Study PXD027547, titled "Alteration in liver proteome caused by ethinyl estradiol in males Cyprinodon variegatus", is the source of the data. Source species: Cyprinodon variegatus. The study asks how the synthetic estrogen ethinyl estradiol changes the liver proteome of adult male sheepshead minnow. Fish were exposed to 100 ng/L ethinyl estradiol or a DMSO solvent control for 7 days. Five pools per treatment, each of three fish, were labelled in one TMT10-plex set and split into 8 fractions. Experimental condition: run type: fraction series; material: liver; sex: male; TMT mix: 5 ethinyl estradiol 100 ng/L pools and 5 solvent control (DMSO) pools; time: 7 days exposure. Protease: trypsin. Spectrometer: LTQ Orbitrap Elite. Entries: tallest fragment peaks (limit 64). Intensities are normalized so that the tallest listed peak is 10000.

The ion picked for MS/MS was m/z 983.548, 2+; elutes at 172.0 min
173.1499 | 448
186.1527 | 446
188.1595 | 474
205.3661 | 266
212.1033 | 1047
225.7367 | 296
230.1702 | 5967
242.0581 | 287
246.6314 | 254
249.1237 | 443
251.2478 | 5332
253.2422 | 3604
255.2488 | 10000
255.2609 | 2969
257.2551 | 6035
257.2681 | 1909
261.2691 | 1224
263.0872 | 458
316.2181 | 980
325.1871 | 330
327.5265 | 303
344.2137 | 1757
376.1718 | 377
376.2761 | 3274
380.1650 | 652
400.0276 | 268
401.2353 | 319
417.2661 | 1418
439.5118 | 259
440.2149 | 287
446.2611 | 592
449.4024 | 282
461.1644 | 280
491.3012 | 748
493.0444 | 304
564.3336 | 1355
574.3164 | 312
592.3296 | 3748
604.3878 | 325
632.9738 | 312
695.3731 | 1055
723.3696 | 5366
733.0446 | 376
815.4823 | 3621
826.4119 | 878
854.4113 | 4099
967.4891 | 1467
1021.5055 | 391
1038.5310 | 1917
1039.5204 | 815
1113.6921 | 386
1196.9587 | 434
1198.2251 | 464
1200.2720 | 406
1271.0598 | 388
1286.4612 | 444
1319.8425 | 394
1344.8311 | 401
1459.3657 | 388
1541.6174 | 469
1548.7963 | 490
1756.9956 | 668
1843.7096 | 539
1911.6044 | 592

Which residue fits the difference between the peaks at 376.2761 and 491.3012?
Gap 115.0251: aspartate (D), residue mass 115.0269.

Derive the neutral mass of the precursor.
Neutral mass: 1965.081 Da; formula: (m/z − 1.00728) × 2.

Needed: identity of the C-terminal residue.
The residue is lysine (K).

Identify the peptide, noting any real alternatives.
[TMT6plex]-NTFMMIALPNLDK[TMT6plex]
Certainty: near certain
Alternatives: none in contention

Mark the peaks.
376.28 y1+ +K[TMT6plex], 491.30 y2+ +D, 604.39 y3+ +L, 815.48 y5+ +PN, 344.21 b1+ +[TMT6plex]-N, 592.33 b3+ +TF, 723.37 b4+ +M, 854.41 b5+ +M, 967.49 b6+ +I, 1038.53 b7+ +A, 574.32 b3-H2O+, 1021.51 b7-NH3+, 316.22 a1+, 417.27 a2+, 564.33 a3+, 695.37 a4+, 826.41 a5+, 325.19 int LPN, 376.17 int MMI, 380.17 int TFM, 440.21 int PNLD, 230.17 cleaved tag

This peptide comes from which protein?
Kynurenine 3-monooxygenase (KMO, A0A3Q2CHD3), residues 222 to 234.

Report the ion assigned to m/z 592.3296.
The peak at m/z 592.3296 comes from b3+, that is, the first 3 residues (NTF), charge 1+.

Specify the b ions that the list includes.
b1, b3, b4, b5, b6 and b7.

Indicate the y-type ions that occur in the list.
y1, y2, y3 and y5.